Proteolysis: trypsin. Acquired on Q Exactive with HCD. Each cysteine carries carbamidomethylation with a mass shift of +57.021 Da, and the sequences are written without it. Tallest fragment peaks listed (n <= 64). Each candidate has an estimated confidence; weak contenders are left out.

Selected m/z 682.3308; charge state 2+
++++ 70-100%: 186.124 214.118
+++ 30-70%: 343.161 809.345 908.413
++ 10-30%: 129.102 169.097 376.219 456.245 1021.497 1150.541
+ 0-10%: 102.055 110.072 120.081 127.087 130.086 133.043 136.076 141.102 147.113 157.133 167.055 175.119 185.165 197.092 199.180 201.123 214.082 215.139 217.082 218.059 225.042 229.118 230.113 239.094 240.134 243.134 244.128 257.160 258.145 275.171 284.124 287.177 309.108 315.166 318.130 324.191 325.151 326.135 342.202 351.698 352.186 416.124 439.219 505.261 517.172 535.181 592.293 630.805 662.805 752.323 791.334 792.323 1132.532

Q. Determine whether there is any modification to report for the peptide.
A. Nope.

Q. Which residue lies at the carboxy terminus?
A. Lysine, written K.

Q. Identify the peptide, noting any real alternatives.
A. NVELVGCSETQK (99%)

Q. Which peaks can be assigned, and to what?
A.
a2: 186.124
b2: 214.118
y7: 809.345
b3: 343.161
y8: 908.413
y10: 1150.541
y9: 1021.497
y3: 376.219
b4: 456.245
y1-18: 129.102
Imm-E: 102.055
y1: 147.113
internal EL: 243.134
internal EL-28: 215.139
y5: 592.293
b2-17: 197.092
y1-17: 130.086
y6: 752.323
internal VE: 229.118
b3-17: 326.135
y2: 275.171
y2-17: 258.145
y10-18: 1132.532
internal TQ: 230.113
y4: 505.261
internal VEL: 342.202
internal VEL-18: 324.191
y2-18: 257.160
internal VE-28: 201.123
internal SE: 217.082
y7-18: 791.334
b4-17: 439.219
b3-18: 325.151
a3: 315.166
internal GC: 218.059
y7-17: 792.323
Imm-C(cam): 133.043
internal SET: 318.130

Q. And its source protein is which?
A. Gamma-glutamyl phosphate reductase (proA, A3DC22, Acetivibrio thermocellus), residues 280 to 291.

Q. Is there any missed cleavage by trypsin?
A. Zero missed sites.

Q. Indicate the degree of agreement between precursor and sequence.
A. Referenced to the computed m/z of 682.3297, the error is +1.6 ppm.

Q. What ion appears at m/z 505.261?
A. It is y4 at m/z 505.261: the last 4 residues (ETQK), charge 1+.